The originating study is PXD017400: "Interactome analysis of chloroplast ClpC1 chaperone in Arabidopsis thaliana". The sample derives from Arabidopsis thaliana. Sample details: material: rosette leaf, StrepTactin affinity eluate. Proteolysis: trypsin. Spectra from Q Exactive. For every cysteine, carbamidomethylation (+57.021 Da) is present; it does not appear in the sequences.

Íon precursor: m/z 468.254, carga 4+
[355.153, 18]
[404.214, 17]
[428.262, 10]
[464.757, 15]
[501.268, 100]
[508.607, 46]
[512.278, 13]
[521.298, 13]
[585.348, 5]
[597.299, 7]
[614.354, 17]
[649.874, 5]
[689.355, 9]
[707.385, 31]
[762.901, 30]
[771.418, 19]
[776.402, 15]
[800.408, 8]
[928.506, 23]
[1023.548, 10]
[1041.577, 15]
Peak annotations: 404.21 y4+ | 501.27 y5+ | 614.35 y6+ | 928.51 y9+ | 464.76 y9++ | 1041.58 y10+ | 521.30 y10++ | 585.35 y11++ | 649.87 y12++ | 707.39 y13++ | 771.42 y14++ | 762.90 y14-NH3++
Best candidate: NTIQDEKIGEKLPAADK (very strong)
Mods: none
Molecular formula: C80H136N22O29
Monoisotopic mass: 1868.9844 Da
Explained intensity: 68%
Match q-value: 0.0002
Precursor neutral mass: 1868.987 Da
Order not shown by the fragments: N1-I3, G9-K11, A14-K17